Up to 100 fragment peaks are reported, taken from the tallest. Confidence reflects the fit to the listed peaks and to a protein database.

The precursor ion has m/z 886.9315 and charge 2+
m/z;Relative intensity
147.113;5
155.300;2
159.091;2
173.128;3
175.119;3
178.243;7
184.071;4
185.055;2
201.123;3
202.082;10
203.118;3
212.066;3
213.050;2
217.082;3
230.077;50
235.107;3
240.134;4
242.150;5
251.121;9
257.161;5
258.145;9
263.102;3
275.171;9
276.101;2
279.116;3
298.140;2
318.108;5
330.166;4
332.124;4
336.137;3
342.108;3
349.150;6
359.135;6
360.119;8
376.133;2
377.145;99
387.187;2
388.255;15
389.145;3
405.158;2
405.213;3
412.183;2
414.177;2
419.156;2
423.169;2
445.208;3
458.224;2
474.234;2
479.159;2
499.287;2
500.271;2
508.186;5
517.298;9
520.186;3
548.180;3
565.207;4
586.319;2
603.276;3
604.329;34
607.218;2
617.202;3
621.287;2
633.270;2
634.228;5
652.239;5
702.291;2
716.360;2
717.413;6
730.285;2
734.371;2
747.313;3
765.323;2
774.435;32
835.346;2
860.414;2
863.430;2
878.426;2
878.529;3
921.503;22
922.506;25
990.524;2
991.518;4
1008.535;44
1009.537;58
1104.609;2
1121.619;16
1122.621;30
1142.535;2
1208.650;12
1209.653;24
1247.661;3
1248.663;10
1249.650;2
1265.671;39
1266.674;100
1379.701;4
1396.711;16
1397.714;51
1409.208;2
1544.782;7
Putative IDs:
* NDFMGSLSFGISELQK (prob. 0.99)
Mods: none; Error: +1.9 ppm; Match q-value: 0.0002; From protein: Protein kinase C beta type (PRKCB, P05771); Neutral mass: 1771.848 Da; Residues the ladder does not order: N1-D2
Explained peaks:
147.113 → y(1)
173.128 → int SL-CO
201.123 → int SL
202.082 → a(2)
212.066 → b(2)-H2O
213.050 → b(2)-NH3
217.082 → int SE
230.077 → b(2)
235.107 → int SF
242.150 → int LQ
251.121 → int FM-CO
257.161 → y(2)-H2O
258.145 → y(2)-NH3
263.102 → int DF
275.171 → y(2)
276.101 → int MGS
279.116 → int FM
330.166 → int ISE
336.137 → int FMG
349.150 → a(3)
359.135 → b(3)-H2O
360.119 → b(3)-NH3
377.145 → b(3)
387.187 → int GISE
388.255 → y(3)
405.213 → int LSFG
423.169 → int FMGS
458.224 → int SELQ
499.287 → y(4)-H2O
500.271 → y(4)-NH3
508.186 → b(4)
517.298 → y(4)
548.180 → b(5)-NH3
565.207 → b(5)
586.319 → y(5)-H2O
604.329 → y(5)
634.228 → b(6)-H2O
652.239 → b(6)
717.413 → y(6)
747.313 → b(7)-H2O
765.323 → b(7)
774.435 → y(7)
921.503 → y(8)
922.506 → y(8) M+1
990.524 → y(9)-H2O
1008.535 → y(9)
1121.619 → y(10)
1208.650 → y(11)
1247.661 → y(12)-H2O
1265.671 → y(12)
1396.711 → y(13)

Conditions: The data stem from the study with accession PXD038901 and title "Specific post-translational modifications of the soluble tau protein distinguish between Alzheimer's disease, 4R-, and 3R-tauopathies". The biological source of the sample is Homo sapiens. The sample: material: post mortem brain cortex. The protease used was trypsin. Note that the data were acquired on Orbitrap Fusion Lumos with HCD fragmentation.